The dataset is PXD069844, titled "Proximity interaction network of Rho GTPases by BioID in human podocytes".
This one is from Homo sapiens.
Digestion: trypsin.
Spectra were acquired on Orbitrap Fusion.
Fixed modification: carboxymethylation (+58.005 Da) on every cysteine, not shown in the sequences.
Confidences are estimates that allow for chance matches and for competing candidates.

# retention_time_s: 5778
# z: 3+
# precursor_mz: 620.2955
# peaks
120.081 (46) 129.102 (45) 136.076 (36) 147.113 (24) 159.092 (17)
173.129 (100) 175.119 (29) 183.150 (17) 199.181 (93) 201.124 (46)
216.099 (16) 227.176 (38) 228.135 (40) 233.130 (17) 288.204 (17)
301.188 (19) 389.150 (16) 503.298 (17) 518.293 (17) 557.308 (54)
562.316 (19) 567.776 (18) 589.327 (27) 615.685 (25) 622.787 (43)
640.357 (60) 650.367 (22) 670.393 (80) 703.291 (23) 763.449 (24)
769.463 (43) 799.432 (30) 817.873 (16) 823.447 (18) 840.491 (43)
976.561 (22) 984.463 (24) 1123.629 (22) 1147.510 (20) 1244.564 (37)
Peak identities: imm(F) 120.08 | y_1-H2O 129.10 | imm(Y) 136.08 | y_1 147.11 | a_2 199.18 | b_2 227.18 | int(LNC) 389.15 | y_5-H2O 557.31 | y_10^2+ 622.79 | y_11^2+ 703.29 | y_9 1147.51 | y_10 1244.56
Peptide call: ILLNCPYCTFNADKK, high
Modifications: only the fixed ones; Chemical formula: C82H127N19O26S2; Theoretical neutral mass: 1857.8641 Da; Error: +0.3 ppm; Matched intensity: 36%; Bond coverage: 5 of 14; Source protein: Activity-dependent neuroprotector homeobox protein (ADNP, Q9H2P0); Organism: Homo sapiens; Measured neutral mass: 1857.865 Da; Order not fixed by the main ion series: L3-N4, Y7-K14